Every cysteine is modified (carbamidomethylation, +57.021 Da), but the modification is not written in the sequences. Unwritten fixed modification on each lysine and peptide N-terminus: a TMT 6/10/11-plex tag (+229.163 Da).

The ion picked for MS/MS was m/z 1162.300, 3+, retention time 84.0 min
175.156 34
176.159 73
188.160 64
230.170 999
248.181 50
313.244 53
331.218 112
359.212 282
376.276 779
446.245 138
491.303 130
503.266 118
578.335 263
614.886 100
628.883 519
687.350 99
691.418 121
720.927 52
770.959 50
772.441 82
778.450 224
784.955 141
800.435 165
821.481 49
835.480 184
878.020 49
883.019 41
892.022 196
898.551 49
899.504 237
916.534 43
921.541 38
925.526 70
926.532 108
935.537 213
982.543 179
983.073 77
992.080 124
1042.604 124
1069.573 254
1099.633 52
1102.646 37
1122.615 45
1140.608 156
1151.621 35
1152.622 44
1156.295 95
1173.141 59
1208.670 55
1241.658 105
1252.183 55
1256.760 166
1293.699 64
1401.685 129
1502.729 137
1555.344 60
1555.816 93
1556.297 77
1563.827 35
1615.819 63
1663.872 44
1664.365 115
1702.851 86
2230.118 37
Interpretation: ESGPSLVKPSQTLSLTCTASGFSLSDK (prob. 0.99)
Modifications: only the fixed ones
Elemental formula: C143[13C]12H257N34[15N]3O50S
Calculated mass: 3483.8739 Da
Bonds covered: 24 of 26
Residues the ladder does not order: P4-S5, P9-S10
Fragment matches: 230.170 intact tag, 376.276 y1, 628.883 b8++, 359.212 b1, 578.335 y3, 1069.573 y8, 899.504 b7, 778.450 y5, 935.537 b14++, 892.022 b13++, 835.480 b12++, 982.543 y7, 1256.760 b8, 800.435 b6, 1140.608 y9, 784.955 b11++, 446.245 b2, 1502.729 y12, 491.303 y2, 1401.685 y11, 992.080 b15++, 1042.604 b16++, 691.418 y4, 503.266 b3, 331.218 a1, 926.532 b14-H2O++, 1241.658 y10, 687.350 b5, 1156.295 precursor-H2O+++, 1702.851 y14, 772.441 a6, 983.073 b15-H2O++, 925.526 y6, 1293.699 y20++, 1615.819 y13, 1173.141 b18++, 1252.183 b20++, 1208.670 b19++, 720.927 b10++, 1122.615 b17++, 883.019 b13-H2O++, 1563.827 y26++

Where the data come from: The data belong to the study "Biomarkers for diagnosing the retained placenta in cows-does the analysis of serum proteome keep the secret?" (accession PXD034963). Source species: Bos taurus. The protease used was trypsin. Instrument: Q Exactive.